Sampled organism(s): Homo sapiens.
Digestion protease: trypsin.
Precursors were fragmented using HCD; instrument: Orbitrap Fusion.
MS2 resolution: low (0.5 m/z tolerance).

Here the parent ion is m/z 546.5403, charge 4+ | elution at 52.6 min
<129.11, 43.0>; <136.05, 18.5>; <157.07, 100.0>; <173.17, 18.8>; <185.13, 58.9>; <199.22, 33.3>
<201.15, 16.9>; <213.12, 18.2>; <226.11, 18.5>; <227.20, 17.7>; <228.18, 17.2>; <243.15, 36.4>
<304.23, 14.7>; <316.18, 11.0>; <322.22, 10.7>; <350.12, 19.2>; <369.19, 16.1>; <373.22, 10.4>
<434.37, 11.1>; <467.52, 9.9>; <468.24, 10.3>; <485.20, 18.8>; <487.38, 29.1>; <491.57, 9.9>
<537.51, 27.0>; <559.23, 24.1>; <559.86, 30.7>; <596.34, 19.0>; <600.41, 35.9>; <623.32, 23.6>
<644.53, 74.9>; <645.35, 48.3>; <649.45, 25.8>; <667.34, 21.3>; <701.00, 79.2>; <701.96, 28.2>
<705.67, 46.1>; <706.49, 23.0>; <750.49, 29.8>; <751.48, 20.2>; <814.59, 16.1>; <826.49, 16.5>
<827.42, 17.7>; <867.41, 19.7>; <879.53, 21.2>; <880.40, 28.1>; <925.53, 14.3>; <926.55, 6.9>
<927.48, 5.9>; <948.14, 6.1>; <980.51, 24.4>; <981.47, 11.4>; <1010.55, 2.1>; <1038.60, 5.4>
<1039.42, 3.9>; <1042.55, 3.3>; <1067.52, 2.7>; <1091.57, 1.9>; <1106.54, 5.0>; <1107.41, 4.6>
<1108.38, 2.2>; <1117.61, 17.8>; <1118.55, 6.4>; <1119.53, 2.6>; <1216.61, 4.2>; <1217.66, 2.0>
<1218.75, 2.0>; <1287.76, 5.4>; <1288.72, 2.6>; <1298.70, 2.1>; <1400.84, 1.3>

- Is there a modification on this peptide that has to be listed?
  Nope.

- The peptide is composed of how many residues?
  It has 19 residues.

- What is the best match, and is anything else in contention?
  ALNQEQVIAVHIDNGFMRK
Posterior probability: 99%
Other contenders: none

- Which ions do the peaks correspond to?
  a2: 157.07
y12++: 701.00
y11++: 644.53
b2: 185.13
y1-H2O: 129.11
y13++: 750.49
y8: 980.51
y9++: 559.23
b6-NH3 or y17+++: 667.34
y7: 867.41
y9: 1117.61
y14++: 814.59
y8 isotope: 981.47
y3 or y7++: 434.37
y9+++: 373.22
y9 isotope: 1118.55
y11: 1287.76
y10: 1216.61
y11 isotope: 1288.72
b12-H2O: 1298.70
y10 isotope: 1217.66
y12: 1400.84